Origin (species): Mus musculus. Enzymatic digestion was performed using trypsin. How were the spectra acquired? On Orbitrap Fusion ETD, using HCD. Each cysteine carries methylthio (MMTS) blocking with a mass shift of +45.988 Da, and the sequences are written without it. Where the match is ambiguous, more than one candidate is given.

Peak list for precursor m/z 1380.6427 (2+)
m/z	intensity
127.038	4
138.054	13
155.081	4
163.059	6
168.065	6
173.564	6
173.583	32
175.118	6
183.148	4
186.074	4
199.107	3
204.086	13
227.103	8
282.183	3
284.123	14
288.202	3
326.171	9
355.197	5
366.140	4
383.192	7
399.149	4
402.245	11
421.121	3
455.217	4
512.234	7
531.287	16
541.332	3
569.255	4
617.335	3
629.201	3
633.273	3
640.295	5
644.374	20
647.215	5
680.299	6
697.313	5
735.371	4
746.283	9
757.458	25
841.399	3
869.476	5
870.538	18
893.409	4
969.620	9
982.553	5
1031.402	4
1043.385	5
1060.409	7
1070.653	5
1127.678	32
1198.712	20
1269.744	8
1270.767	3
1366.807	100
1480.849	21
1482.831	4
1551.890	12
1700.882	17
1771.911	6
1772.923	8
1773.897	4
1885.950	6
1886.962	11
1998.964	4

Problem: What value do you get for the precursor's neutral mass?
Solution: 2759.271 Da, found by subtracting 1.00728 from the m/z and multiplying the difference by 2.

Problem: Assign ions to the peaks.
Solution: 155.08 int. GP, 175.12 y1, 199.11 int. PE-CO, 227.10 int. PE, 284.12 int. GPE, 288.20 y2, 326.17 int. PEV, 383.19 int. VGPE, 402.25 y3, 421.12 b4, 531.29 y4, 569.26 int. PEVEN, 629.20 b6-H2O, 640.30 int. PEVENA, 644.37 y5, 647.22 b6, 746.28 b7, 757.46 y6, 870.54 y7, 969.62 y8, 1043.39 b10-NH3, 1060.41 b10, 1070.65 y9, 1127.68 y10, 1198.71 y11, 1269.74 y12, 1366.81 y13, 1480.85 y14, 1551.89 y15, 1700.88 y16, 1771.91 y17, 1772.92 y17 isotope, 1885.95 y18, 1886.96 y18 isotope

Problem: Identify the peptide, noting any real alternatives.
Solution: DCVGPEVENACANPAAGTVILLENLR
Match probability: 99%
Next best: none found

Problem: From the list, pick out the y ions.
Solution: y1, y2, y3, y4, y5, y6, y7, y8, y9, y10, y11, y12, y13, y14, y15, y16, y17 and y18.

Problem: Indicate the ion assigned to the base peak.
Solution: m/z 1366.807 is identified as y13, representing the last 13 residues (PAAGTVILLENLR), charge 1+.

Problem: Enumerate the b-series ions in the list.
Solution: b4, b6, b7 and b10.

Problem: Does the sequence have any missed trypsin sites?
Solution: Zero.